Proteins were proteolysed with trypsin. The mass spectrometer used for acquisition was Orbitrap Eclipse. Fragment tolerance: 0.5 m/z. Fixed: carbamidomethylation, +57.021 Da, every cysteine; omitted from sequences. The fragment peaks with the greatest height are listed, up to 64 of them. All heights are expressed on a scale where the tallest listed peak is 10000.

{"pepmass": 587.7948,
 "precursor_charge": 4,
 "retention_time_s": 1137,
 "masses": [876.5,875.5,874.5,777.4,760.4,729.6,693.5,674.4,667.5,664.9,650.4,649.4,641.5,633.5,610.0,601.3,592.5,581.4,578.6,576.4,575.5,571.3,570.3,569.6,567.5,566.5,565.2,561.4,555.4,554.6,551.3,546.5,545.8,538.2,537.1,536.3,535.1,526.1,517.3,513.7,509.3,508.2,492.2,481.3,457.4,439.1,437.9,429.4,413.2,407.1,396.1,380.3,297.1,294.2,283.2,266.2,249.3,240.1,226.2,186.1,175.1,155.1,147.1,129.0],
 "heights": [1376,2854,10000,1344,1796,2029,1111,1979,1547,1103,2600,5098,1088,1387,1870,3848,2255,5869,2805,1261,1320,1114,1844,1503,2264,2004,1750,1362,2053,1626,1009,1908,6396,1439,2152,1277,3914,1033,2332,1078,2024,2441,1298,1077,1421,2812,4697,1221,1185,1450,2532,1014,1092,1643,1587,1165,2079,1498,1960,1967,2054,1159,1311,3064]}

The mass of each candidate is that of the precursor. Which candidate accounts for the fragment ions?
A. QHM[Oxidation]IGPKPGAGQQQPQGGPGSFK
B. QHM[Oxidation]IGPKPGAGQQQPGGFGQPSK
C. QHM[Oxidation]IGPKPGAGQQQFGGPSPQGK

A: QHM[Oxidation]IGPKPGAGQQQPQGGPGSFK. In terms of matched b and y ions, the counts are 20 for A, 14 for B and 14 for C.

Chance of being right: 99%
Peak identities: y1 at 147.1, b2 at 266.2, y2 at 294.2, b3 at 413.2, y9^2 at 437.9, b10^2 or y5-H2O at 517.3, y5 at 535.1, y5 isotope at 536.3, b11^2 at 545.8, y6 at 592.5, b12^2 at 610.0, y7 at 649.4, y7 isotope at 650.4, y8-NH3 at 760.4, y8 at 777.4, y9 at 874.5, y9 isotope at 875.5